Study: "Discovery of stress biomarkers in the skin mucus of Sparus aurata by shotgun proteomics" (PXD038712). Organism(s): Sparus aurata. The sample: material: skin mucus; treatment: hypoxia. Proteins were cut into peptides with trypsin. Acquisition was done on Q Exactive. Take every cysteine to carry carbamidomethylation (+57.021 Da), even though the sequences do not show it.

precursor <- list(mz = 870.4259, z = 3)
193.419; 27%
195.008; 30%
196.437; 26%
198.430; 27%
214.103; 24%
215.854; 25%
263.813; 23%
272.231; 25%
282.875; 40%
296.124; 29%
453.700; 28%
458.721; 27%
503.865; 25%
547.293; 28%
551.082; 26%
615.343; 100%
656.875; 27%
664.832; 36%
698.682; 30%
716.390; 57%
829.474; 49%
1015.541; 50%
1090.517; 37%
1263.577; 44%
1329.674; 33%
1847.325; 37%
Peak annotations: y6 (615.343) | y13++ (664.832) | y7 (716.390) | y8 (829.474) | y10 (1015.541) | b12-H2O (1263.577)
First choice: EVEEHPISSVSSPSEGEITPNSGLK (0.60)
Observed mass: 2608.256 Da